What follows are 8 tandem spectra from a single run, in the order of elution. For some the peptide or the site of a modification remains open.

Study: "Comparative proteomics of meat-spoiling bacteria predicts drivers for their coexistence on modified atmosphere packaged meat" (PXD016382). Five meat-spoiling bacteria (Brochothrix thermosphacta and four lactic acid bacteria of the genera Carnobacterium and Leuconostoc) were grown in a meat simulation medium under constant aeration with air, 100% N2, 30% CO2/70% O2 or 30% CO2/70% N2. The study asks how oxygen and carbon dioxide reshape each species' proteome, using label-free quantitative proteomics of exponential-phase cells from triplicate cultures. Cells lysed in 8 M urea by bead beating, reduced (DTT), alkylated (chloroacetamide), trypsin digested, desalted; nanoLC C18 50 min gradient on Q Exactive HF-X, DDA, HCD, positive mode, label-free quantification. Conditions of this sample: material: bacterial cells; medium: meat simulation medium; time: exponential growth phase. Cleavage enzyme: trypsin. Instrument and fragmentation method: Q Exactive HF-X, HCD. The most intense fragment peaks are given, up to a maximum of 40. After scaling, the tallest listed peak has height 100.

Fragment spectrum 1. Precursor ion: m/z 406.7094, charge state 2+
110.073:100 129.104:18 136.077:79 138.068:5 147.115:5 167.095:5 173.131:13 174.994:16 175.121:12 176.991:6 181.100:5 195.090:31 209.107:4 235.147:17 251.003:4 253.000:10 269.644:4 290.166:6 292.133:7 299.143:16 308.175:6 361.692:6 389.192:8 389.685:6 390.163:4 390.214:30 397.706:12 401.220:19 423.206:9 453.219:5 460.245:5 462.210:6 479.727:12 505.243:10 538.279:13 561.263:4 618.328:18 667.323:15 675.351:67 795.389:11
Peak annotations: no ion series assigned
Possible peptides: not identified
Precursor neutral mass: 811.404 Da

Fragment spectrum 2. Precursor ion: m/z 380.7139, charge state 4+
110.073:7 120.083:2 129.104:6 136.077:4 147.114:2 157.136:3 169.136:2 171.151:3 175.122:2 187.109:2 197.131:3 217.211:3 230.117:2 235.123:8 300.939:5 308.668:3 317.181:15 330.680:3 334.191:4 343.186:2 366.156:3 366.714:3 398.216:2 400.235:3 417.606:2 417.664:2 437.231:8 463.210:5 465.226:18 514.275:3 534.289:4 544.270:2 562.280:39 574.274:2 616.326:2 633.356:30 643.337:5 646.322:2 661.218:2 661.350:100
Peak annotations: no ion series assigned
Possible peptides: no reliable match
Precursor neutral mass: 1518.826 Da

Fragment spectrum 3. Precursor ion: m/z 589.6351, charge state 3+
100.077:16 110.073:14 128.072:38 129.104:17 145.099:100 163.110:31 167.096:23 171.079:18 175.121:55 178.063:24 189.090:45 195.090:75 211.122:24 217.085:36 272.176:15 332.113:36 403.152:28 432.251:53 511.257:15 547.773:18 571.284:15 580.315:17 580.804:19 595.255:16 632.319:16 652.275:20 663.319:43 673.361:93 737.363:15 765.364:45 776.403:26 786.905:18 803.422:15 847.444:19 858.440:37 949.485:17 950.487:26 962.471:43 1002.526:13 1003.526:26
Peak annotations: no ion series assigned
Possible peptides: no reliable match
Precursor neutral mass: 1765.883 Da

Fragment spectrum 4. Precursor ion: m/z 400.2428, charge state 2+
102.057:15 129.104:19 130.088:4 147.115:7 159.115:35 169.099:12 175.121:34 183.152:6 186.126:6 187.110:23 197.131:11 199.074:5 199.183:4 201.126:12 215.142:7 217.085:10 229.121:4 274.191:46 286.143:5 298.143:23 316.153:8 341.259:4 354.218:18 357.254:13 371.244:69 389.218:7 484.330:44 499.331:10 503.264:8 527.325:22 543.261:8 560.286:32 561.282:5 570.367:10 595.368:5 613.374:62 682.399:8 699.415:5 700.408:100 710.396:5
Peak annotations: 175.121 = y1 +R, 371.244 = y3 +VP, 484.330 = y4 +I, 700.408 = y6 +ES, 229.121 = b2 +VE, 316.153 = b3 +S, 354.218 = y3-NH3, 682.399 = y6-H2O, 298.143 = b3-H2O, 201.126 = a2, 197.131 = internal VP, 199.074 = internal ES-H2O, 217.085 = internal ES, 102.057 = E immonium
Possible peptides: {"VESIVPR": 0.70}
Precursor neutral mass: 798.471 Da
Likely co-fragmented peptide: KIVGEIGNDVR [z=3] - 274.191 = y2, 341.259 = b3, 389.218 = y3, 503.264 = y4, 527.325 = b5, 560.286 = y5

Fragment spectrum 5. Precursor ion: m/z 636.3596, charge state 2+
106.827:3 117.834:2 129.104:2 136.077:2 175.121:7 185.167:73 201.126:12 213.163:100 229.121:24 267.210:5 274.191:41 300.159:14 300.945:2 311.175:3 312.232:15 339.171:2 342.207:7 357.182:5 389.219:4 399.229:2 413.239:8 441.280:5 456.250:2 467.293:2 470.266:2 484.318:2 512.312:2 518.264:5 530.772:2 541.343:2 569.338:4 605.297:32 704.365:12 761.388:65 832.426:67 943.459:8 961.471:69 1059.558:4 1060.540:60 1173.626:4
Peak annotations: no ion series assigned
Possible peptides: no confident match
Precursor neutral mass: 1270.705 Da

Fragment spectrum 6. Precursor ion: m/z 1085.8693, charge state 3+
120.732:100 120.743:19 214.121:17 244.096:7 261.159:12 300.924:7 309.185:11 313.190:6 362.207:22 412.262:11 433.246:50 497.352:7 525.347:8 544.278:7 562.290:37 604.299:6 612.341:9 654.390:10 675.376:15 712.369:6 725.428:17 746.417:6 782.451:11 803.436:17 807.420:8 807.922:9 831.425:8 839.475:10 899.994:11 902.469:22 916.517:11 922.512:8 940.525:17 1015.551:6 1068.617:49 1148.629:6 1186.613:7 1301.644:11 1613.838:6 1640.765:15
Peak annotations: no ion series assigned
Possible peptides: no reliable match
Precursor neutral mass: 3254.586 Da

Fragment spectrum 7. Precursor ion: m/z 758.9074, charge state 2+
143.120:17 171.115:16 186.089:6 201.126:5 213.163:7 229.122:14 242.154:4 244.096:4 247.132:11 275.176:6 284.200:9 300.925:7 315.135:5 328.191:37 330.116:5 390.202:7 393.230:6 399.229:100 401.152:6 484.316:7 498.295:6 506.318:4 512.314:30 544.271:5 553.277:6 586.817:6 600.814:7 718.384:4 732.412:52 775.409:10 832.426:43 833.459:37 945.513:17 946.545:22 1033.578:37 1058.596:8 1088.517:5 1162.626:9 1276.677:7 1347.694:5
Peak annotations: no ion series assigned
Possible peptides: unassigned
Precursor neutral mass: 1515.800 Da

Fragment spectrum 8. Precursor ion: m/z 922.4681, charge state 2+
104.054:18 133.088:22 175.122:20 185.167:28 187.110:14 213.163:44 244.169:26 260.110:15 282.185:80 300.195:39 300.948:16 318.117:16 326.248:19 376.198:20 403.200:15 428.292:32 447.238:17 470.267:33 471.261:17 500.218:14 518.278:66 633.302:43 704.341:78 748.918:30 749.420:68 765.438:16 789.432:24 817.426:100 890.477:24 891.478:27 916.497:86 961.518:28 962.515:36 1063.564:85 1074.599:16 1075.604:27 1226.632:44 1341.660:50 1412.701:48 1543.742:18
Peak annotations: no ion series assigned
Possible peptides: unassigned
Precursor neutral mass: 1842.922 Da